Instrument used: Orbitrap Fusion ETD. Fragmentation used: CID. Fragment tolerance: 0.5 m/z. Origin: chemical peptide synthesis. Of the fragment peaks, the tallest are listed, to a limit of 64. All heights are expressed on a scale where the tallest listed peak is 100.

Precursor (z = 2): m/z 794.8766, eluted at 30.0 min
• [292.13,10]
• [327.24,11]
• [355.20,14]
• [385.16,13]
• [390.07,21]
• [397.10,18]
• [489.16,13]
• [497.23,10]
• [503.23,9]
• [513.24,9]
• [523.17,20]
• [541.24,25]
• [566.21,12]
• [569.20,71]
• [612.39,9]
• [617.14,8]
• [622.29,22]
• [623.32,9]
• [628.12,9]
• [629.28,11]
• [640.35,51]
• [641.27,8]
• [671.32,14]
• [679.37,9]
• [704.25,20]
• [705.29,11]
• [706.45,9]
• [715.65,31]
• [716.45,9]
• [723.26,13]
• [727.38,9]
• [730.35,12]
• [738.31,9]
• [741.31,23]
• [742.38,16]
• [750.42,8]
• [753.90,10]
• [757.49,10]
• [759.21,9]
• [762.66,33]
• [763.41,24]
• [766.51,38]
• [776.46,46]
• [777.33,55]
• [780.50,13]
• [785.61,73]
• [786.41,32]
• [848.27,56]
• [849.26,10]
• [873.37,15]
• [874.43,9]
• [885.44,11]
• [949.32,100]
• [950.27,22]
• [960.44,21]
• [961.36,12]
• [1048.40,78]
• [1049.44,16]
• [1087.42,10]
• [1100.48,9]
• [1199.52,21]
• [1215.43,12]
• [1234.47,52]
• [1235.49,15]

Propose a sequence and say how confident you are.
  TGPVWVTGSSQVHM[+15.9949]S [secure]

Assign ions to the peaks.
355.20 = b4, 390.07 = y3, 489.16 = y4, 513.24 = a5, 523.17 = b5-H2O, 541.24 = b5, 617.14 = y5, 622.29 = b6-H2O, 623.32 = b6-H2O M+1, 640.35 = b6, 641.27 = b6 M+1, 704.25 = y6, 705.29 = y6 M+1, 715.65 = y13 2+, 723.26 = b7-H2O, 741.31 = b7, 785.61 = p-H2O 2+, 848.27 = y8, 849.26 = y8 M+1, 885.44 = b9, 949.32 = y9, 950.27 = y9 M+1, 1048.40 = y10, 1049.44 = y10 M+1, 1100.48 = b11, 1199.52 = b12, 1234.47 = y11, 1235.49 = y11 M+1

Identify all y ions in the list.
y3, y4, y5, y6, y8, y9, y10, y11 and y13.

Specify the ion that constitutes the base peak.
Peak m/z 949.32 -> y9: the last 9 residues (TGSSQVHMS), charge 1+.